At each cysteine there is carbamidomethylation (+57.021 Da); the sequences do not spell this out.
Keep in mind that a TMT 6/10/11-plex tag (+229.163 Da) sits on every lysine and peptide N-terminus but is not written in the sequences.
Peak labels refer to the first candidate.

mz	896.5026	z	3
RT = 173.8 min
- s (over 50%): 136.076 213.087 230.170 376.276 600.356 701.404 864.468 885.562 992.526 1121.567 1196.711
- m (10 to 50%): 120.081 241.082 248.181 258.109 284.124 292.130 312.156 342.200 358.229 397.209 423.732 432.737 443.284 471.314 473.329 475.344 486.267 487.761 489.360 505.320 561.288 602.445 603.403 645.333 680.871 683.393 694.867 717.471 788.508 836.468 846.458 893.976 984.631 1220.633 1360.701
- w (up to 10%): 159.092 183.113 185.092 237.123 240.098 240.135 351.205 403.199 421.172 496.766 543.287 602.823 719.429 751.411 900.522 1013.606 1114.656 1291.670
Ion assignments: imm(Y) at 136.076, internal PD-28 at 185.092, internal PD at 213.087, cleaved tag at 230.170, internal QE-18 at 240.098, internal QE at 258.109, internal PAD at 284.124, internal YQ at 292.130, internal PDV at 312.156, internal DLL at 342.200, b2 at 358.229, y1 at 376.276, internal PADL at 397.209, internal YQE at 421.172, y6^2 at 443.284, b3 at 471.314, y2 at 489.360, b4 at 600.356, y3 at 602.445, b5-18 at 683.393, b5 at 701.404, y4 at 717.471, y5 at 788.508, a6 at 836.468, b6-18 at 846.458, b6 at 864.468, y6 at 885.562, y7 at 984.631, b7 at 992.526, b8 at 1121.567, y9 at 1196.711, b9 at 1220.633, b10 at 1291.670, b11-18 at 1360.701
Putative peptide: GAIETYQEVASLPDVPADLLK, probability 99%
Molecular formula: C116[13C]8H201N25[15N]2O38
Precursor error: +0.9 ppm
Explained intensity: 76%
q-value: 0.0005
Protein: Aspartyl/asparaginyl beta-hydroxylase (ASPH, Q12797)
Position in protein: 400-420
Observed mass: 2686.486 Da
Residues the ladder does not order: G1-A2, S11-L12, P13-D14

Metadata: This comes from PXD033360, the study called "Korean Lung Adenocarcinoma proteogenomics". This one is from Homo sapiens. Conditions of this sample: material: lung tissue; clinical group: never-smoker lung adenocarcinoma without EGFR or ALK alteration; extract: tryptic peptides, high-pH reversed-phase fraction, global proteome; fraction: 2. Protease: trypsin. Data were collected with HCD fragmentation on Q Exactive.